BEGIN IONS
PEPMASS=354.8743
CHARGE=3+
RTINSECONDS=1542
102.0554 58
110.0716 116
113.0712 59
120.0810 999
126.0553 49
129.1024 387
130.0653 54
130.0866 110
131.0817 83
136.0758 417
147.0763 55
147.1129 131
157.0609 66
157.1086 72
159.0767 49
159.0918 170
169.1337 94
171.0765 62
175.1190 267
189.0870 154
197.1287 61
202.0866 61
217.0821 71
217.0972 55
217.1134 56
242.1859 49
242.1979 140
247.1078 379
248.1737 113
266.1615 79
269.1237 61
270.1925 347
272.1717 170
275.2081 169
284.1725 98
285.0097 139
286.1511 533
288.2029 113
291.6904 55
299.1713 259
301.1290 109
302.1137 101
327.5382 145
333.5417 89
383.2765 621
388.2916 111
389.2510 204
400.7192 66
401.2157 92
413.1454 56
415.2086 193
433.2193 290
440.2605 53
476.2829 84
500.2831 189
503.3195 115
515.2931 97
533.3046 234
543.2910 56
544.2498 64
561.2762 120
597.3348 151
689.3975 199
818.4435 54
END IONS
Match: RILM(ox)GSTLR - 0.99
PTMs: oxidation on M4; Formula: C44H83N15O13S; Theoretical neutral mass: 1061.6015 Da; Error: -0.4 ppm; Cleavages seen: 7 of 8; Neutral mass: 1061.601 Da
Peaks accounted for: 157.1086: y(1)-H2O; 175.1190: y(1); 242.1979: a(2); 270.1925: b(2); 288.2029: y(2); 333.5417: precursor-CH4SO³⁺; 383.2765: b(3); 389.2510: y(3); 476.2829: y(4); 515.2931: y(5)-H2O; 533.3046: y(5)
Another precursor seems to contribute: ASSEWDIKK/3 at m/z 355.19, with 147.1129: y(1); 159.0767: b(2); 275.2081: y(2); 388.2916: y(3); 503.3195: y(4); 689.3975: y(5); 818.4435: y(6)

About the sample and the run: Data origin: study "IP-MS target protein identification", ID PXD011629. Sample details: material: SDS-PAGE gel band of immunoprecipitate; treatment: immunoprecipitation with monoclonal antibody; extract: antibody pull-down, in-gel digest. Protein cleavage by trypsin. Fragmentation used: HCD.